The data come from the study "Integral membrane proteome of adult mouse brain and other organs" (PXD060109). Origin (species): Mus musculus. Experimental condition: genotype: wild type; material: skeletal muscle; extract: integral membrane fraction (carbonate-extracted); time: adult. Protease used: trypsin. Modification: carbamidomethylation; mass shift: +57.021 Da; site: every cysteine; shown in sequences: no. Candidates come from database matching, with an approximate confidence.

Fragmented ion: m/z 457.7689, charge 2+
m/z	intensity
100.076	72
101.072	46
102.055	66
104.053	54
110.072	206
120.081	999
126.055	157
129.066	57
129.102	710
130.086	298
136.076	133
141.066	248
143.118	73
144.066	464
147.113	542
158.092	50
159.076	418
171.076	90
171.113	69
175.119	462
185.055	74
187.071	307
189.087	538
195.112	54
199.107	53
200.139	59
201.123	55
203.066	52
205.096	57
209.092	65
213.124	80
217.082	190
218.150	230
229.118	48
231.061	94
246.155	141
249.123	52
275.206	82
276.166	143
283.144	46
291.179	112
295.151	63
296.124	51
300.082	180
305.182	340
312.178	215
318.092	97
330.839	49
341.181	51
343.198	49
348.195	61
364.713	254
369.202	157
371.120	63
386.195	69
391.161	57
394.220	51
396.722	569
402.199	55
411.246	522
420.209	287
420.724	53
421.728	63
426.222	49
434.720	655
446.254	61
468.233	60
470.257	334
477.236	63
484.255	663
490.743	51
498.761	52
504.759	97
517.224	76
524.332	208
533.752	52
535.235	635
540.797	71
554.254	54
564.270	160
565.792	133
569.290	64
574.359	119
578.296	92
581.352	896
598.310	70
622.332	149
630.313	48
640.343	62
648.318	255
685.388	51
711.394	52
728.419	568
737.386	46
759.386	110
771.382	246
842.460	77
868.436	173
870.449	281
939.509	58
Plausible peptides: not identified